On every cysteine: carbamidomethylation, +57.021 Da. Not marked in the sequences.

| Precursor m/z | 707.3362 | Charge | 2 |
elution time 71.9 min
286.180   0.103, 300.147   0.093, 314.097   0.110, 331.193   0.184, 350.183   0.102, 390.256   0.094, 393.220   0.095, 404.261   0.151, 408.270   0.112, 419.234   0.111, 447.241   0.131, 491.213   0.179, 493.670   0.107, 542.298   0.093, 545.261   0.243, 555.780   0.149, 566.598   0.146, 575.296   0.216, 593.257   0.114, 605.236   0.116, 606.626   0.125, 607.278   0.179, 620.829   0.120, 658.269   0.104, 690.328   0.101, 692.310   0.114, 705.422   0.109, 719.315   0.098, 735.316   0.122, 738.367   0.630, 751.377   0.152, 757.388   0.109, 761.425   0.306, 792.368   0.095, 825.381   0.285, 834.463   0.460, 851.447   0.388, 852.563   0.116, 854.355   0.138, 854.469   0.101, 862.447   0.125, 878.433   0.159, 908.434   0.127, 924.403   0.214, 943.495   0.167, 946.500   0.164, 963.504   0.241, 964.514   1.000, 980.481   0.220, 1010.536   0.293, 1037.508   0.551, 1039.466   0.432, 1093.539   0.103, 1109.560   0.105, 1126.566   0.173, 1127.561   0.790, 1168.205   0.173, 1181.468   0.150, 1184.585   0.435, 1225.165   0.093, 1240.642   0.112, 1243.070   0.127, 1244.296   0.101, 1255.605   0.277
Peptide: GTAFGEIYEDLAK
Reliability: fairly high, 90%
Formula: C64H96N14O22 | Calculated monoisotopic mass: 1412.6824 Da | Mass error: -17.3 ppm | Matched intensity: 21% | Backbone bonds with an ion: 7 of 12 | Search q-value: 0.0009 | Measured neutral mass: 1412.658 Da
Fragment assignments:
m/z 575.30: y5
m/z 738.37: y6
m/z 851.45: y7
m/z 980.48: y8
m/z 1037.51: y9
m/z 1184.59: y10
m/z 1255.61: y11

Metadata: Proteins were proteolysed with trypsin. Instrument | timsTOF Pro.